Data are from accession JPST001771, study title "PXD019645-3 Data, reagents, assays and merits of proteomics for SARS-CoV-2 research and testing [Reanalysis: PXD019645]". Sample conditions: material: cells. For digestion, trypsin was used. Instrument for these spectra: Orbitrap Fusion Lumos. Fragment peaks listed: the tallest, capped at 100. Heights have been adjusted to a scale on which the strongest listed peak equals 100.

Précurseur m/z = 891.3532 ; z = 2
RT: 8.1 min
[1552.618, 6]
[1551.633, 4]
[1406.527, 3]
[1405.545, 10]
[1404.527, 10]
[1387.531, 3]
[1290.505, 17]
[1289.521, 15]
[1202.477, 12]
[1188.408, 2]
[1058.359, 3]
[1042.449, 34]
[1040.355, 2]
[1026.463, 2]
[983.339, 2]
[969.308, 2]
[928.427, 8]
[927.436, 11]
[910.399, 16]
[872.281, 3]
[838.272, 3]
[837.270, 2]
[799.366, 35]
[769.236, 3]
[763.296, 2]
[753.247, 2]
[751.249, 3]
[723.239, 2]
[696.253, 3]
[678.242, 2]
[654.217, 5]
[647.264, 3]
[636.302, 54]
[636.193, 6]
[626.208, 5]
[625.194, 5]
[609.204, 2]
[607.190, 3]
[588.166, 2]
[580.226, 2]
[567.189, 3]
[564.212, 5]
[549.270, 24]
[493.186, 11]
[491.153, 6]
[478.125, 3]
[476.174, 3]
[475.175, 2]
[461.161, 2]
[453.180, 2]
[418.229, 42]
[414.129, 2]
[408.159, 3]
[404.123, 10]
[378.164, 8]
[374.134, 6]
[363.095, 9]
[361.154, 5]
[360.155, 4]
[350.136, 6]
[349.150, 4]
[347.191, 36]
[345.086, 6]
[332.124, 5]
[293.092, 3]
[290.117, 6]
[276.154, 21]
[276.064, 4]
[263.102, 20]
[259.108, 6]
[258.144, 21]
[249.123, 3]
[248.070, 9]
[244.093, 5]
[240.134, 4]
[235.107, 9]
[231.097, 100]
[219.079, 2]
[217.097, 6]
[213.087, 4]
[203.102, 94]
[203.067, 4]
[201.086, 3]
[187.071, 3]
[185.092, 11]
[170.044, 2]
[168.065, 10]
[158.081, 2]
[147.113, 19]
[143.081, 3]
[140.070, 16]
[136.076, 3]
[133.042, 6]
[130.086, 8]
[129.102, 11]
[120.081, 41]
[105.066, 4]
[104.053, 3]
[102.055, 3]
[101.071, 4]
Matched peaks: 231.097 [b2] | 203.102 [a2] | 636.302 [y6] | 418.229 [y4] | 120.081 [immonium F] | 347.191 [y3] | 799.366 [y7] | 1042.449 [y9] | 549.270 [y5] | 258.144 [y2-H2O] | 276.154 [y2] | 263.102 [FD internal] | 147.113 [y1] | 910.399 [y8-NH3] | 1289.521 [y11] | 1202.477 [y10] | 129.102 [y1-H2O] | 493.186 [b4] | 404.123 [C[+57.0215]DQ internal] | 1404.527 [y12] | 235.107 [FD-CO internal] | 363.095 [DSC[+57.0215] internal] | 248.070 [SC[+57.0215] internal] | 130.086 [y1-NH3] | 378.164 [b3] | 350.136 [FDS internal] | 290.117 [SMA internal] | 491.153 [SC[+57.0215]DQ internal] | 345.086 [DSC[+57.0215]-H2O internal] | 133.042 [immonium C(cam)] | 332.124 [FDS-H2O internal] | 244.093 [DQ internal] | 361.154 [SMAA internal] | 213.087 [b2-H2O] | 276.064 [C[+57.0215]D internal] | 203.067 [DS internal] | 360.155 [b3-H2O] | 101.071 [immonium Q] | 102.055 [immonium E] | 201.086 [AE internal] | 136.076 [immonium Y] | 478.125 [DSC[+57.0215]D internal] | 567.189 [C[+57.0215]DQY internal] | 104.053 [immonium M] | 143.081 [AA internal] | 983.339 [b8] | 453.180 [YSMA internal] | 580.226 [b5] | 219.079 [SM internal] | 475.175 [b4-H2O] | 837.270 [b7-H2O]
Best hit: TEFDSC[+57.0215]DQYSMAAEK (99%)
Mods: carbamidomethylation on C6
Calculated mass: 1780.6920 Da
Bonds covered: 12 of 14
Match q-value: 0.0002
Order not fixed by the main ion series: T1-E2, D7-Q8